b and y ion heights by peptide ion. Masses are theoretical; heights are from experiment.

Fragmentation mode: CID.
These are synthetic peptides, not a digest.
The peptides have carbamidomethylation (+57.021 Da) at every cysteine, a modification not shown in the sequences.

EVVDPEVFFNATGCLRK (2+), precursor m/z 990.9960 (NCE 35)
633.350 3 y5
656.845 3 y11^2
669.309 1 b6
734.398 3 y6
768.377 2 b7
769.893 100 y13^2
805.435 3 y7
827.406 7 y14^2
876.941 3 y15^2
915.446 2 b8
919.478 6 y8
926.475 3 y16^2
1066.546 7 y9
1213.615 13 y10
1312.683 3 y11
1538.778 6 y13
1653.805 1 y14

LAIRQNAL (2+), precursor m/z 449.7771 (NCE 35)
132.102 6 y1
185.128 21 b2
203.139 10 y2
298.213 4 b3
317.182 3 y3
348.711 13 b6^2
357.716 7 y6^2
384.230 100 b7^2
393.235 9 y7^2
454.314 3 b4
582.372 8 b5
601.342 20 y5
696.415 20 b6
714.426 46 y6
767.452 38 b7
785.463 8 y7

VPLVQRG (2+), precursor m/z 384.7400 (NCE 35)
197.128 7 b2
286.679 4 y5^2
310.213 5 b3
335.206 100 y6^2
347.224 2 b6^2
360.199 9 y3
409.281 2 b4
459.267 10 y4
572.352 23 y5
669.404 7 y6